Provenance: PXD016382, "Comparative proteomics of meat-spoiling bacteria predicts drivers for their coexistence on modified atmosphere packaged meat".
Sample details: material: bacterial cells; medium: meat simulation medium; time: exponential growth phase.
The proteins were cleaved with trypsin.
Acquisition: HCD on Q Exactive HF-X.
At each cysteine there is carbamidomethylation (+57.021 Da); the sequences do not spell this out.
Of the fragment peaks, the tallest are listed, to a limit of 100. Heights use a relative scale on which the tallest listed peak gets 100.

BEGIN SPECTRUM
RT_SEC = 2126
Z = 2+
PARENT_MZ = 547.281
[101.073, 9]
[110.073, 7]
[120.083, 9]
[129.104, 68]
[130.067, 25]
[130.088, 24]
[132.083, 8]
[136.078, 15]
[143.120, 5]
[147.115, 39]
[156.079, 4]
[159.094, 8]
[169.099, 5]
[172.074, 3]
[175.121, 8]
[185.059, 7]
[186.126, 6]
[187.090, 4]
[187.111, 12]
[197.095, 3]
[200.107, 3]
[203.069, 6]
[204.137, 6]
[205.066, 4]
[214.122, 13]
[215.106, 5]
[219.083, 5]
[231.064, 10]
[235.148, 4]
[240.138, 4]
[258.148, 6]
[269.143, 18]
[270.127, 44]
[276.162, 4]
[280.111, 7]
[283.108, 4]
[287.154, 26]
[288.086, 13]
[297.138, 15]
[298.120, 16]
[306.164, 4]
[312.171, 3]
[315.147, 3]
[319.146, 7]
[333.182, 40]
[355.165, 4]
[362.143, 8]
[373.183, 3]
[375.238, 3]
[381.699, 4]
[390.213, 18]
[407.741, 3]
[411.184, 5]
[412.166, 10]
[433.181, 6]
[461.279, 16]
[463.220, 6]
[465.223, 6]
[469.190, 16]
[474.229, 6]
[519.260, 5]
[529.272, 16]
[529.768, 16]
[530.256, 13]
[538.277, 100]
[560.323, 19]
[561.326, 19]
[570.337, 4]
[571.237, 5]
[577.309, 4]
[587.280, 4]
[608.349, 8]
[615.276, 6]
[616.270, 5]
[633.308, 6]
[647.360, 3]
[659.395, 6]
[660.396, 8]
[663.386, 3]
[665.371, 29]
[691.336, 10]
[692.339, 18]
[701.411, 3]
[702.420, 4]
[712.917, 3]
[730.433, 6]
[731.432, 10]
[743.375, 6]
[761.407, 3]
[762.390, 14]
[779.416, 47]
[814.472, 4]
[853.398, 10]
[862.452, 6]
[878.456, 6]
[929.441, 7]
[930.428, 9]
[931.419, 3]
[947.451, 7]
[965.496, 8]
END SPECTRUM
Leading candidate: QWNGFKGEK [confident, 99%]
Elemental formula: C50H72N14O14; Calculated mass: 1092.5352 Da; Observed mass: 1092.547 Da; Order not fixed by the main ion series: none
Fragment assignments: 538.28 precursor-H2O²⁺; 129.10 y1-H2O; 779.42 y7; 333.18 y3; 147.12 y1; 665.37 y6; 287.15 a2; 130.09 y1-NH3; 390.21 y7²⁺; 298.12 b2-NH3; 469.19 b4-NH3; 461.28 y4; 297.14 b2-H2O; 762.39 y7-NH3; 412.17 b3-NH3; 101.07 a1; 930.43 b8-NH3; 120.08 immonium F; 159.09 immonium W; 608.35 y5; 965.50 y8; 929.44 b8-H2O; 319.15 NGF internal; 947.45 b8; 615.28 b5-H2O; 258.15 y2-H2O; 474.23 b8²⁺; 465.22 b8-H2O²⁺; 186.13 KG internal; 743.38 b6-H2O; 411.18 b3-H2O; 381.70 y7-NH3²⁺; 276.16 y2; 647.36 y6-H2O; 315.15 b2; 761.41 y7-H2O; 172.07 NG internal
Looks chimeric with: DVM[Oxidation]AVGISQR, 2+, precursor 546.29. Ions: 175.12 y1; 215.11 b2; 362.14 b3; 433.18 b4; 560.32 y5; 659.40 y6; 730.43 y7